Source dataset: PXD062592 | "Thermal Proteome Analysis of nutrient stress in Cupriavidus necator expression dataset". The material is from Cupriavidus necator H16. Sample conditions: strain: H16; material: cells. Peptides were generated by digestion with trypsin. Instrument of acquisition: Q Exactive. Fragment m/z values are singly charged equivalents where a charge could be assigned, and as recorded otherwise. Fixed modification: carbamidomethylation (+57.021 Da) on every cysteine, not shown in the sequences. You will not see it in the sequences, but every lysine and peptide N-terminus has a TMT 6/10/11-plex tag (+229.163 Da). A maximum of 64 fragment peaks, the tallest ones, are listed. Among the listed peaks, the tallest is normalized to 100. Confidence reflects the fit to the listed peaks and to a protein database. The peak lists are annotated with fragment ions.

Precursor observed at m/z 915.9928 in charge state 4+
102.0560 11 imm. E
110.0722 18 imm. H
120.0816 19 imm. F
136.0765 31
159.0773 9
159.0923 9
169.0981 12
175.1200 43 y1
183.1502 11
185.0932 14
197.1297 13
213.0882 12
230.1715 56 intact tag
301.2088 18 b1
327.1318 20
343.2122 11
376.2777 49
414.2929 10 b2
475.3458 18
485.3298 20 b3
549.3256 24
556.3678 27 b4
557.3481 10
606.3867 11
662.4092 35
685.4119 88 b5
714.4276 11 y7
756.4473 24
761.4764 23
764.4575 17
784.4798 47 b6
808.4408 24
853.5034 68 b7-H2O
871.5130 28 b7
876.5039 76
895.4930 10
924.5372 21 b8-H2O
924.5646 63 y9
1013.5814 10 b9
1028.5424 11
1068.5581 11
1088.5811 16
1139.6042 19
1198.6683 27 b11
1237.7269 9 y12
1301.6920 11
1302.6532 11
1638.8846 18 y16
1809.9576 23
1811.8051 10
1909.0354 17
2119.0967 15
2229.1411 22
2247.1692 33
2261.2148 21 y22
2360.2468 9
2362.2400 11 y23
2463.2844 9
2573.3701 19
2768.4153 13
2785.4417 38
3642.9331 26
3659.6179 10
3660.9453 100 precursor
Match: ALAAEVSAANATTPVFAAHGTQDDVVPLQLGVAAR
Estimated confidence: very likely
Precursor mass error: -1.5 ppm; Backbone bonds with an ion: 16 of 34; Protein: Alpha/beta hydrolase (H16_B1155, Q0K228); Organism: Cupriavidus necator; Measured neutral mass: 3659.942 Da